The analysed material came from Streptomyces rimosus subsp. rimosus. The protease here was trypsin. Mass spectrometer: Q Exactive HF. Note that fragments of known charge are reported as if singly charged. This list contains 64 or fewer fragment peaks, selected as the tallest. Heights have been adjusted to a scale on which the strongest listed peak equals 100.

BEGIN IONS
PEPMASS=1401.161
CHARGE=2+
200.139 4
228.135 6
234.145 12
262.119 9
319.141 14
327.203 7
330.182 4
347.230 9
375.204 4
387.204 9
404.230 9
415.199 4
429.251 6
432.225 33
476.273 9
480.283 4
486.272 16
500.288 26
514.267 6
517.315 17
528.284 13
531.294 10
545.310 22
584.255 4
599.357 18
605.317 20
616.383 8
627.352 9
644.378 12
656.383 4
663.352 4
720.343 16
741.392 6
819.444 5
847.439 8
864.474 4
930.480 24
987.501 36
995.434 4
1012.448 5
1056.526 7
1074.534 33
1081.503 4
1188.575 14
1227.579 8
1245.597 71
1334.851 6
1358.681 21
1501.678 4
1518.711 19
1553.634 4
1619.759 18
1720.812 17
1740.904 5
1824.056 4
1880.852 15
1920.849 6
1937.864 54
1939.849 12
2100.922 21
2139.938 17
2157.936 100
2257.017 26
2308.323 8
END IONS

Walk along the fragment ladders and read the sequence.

The precursor sits at m/z 1401.161 with charge 2+, so the neutral mass is 2800.307 Da.

y ladder (C-terminus first), start = water + proton (19.018):
y2 234.145: +215.127 = a gap that may be K + S (this step gives no order)
y3 347.230: +113.085 = L/I
y4 476.273: +129.043 = E
y5 605.317: +129.044 = E
y6 720.343: +115.026 = D
y8 930.480: +210.137 = a gap that may be L/I + P (this step gives no order)
y9 987.501: +57.021 = G
y10 1074.534: +87.033 = S
y11 1188.575: +114.041 = N
y12 1245.597: +57.022 = G
y13 1358.681: +113.084 = L/I
y14 1518.711: +160.030 = C(+57.02)
y15 1619.759: +101.048 = T
y16 1720.812: +101.053 = T
y17 1880.852: +160.040 = C(+57.02)
y18 1937.864: +57.012 = G
y19 2100.922: +163.058 = Y
y20 2157.936: +57.014 = G
y21 2257.017: +99.081 = V
Subtract the last y ion from the whole peptide (MH+): 544.30 = a gap (residues unknown)

b ladder, starting at 1.007 for a proton, read from the N-terminus:
b? 432.225: +431.218 = a gap (residues unknown)
b? 545.310: +113.085 = L/I
b? 644.378: +99.068 = V

That gives (431.218 Da)LVGYGC[+57.0215]TTC[+57.0215]LGNSG(210.137 Da)DEEL(215.127 Da); these steps do not settle the rest. Each L may be isoleucine.

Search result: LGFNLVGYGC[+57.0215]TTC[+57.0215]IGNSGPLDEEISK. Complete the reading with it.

LGFN accounts for the 431.218 gap (calc. 431.217).
PL accounts for the 210.137 gap (calc. 210.137).
SK accounts for the 215.127 gap (calc. 215.127).
Its calculated mass is 2800.305 Da, and the precursor gives 2800.307.

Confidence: 99%
Ion assignments:
2157.94 y(20)
1245.60 y(12)
1937.86 y(18)
987.50 y(9)
1074.53 y(10)
432.23 b(4)
2257.02 y(21)
930.48 y(8)
545.31 b(5)
1358.68 y(13)
2100.92 y(19)
605.32 y(5)
1518.71 y(14)
1619.76 y(15)
1720.81 y(16)
2139.94 y(20)-H2O
517.32 a(5)
720.34 y(6)
1880.85 y(17)
319.14 GFN internal
1188.58 y(11)
528.28 b(5)-NH3
234.15 y(2)
644.38 b(6)
627.35 b(6)-NH3
476.27 y(4)
347.23 y(3)
404.23 a(4)
262.12 FN internal
1227.58 y(12)-H2O
847.44 b(8)-NH3
616.38 a(6)
1056.53 y(10)-H2O
327.20 NLV internal
228.14 NL internal
1920.85 y(18)-NH3
375.20 FNL internal
584.26 PLDEE internal
415.20 b(4)-NH3
200.14 NL-CO internal
1501.68 y(14)-NH3